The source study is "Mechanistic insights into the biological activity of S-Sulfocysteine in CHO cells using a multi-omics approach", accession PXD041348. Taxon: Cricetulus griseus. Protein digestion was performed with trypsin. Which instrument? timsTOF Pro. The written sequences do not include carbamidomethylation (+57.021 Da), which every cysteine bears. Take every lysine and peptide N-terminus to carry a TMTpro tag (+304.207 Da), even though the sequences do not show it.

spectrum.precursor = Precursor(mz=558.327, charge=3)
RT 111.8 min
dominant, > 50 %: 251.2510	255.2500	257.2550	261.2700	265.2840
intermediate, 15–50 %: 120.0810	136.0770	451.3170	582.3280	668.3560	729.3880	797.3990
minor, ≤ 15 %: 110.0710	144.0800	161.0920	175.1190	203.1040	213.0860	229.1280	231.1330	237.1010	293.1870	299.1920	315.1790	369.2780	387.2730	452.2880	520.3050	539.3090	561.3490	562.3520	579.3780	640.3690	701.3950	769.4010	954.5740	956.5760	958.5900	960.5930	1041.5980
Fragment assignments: y1 +K at 451.3170, y2 +Q at 579.3780, b1 +F at 452.2880, b2 +S at 539.3090, b3 +E at 668.3560, b4 +E at 797.3990, y2-17 at 562.3520, a3 at 640.3690, a4 at 769.4010, Imm-F at 120.0810
Interpretation: FSEEIALQK - 99%
Elemental formula: C64[13C]14H127N13[15N]4O22
Theoretical neutral mass: 1671.9693 Da
Share of listed intensity explained: 19%
Cleavages seen: 6 of 8
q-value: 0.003